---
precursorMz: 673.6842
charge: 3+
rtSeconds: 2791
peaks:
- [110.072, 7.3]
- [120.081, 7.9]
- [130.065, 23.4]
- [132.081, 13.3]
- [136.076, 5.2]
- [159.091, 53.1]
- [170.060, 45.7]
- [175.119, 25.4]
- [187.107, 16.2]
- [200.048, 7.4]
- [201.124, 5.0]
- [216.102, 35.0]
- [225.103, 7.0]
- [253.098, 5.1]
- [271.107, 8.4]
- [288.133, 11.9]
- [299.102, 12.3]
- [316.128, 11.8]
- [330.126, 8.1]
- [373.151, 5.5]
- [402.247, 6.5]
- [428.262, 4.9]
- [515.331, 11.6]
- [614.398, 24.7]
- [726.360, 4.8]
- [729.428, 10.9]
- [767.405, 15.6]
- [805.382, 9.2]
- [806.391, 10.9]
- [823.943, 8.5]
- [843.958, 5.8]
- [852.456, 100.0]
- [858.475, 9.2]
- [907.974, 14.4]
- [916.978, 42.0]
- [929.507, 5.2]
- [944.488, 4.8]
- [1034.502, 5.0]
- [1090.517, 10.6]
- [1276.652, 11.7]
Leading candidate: WEGITRPYSAEDVINLR
ID confidence: firm
PTMs: none | Elemental formula: C90H139N25O28 | Calculated monoisotopic mass: 2018.0221 Da | Precursor mass error: +4.3 ppm | Explained intensity: 61% | Cleavages seen: 12 of 16 | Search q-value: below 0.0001 | Measured neutral mass: 2018.031 Da | Residues whose order the peaks leave open: T5-R6, P7-S9, N15-L16
Marked peaks: 175.119 (y1+) | 402.247 (y3+) | 515.331 (y4+) | 614.398 (y5+) | 729.428 (y6+) | 858.475 (y7+) | 929.507 (y8+) | 1276.652 (y11+) | 767.405 (y13++) | 823.943 (y14++) | 852.456 (y15++) | 916.978 (y16++) | 316.128 (b2+) | 373.151 (b3+) | 907.974 (y16-H2O++) | 726.360 (b6-NH3+) | 288.133 (a2+) | 428.262 (int(GITR)) | 136.076 (immonium Y) | 159.091 (immonium W)

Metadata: The digest was prepared with trypsin. MS2 spectra: HCD, acquired on Q Exactive.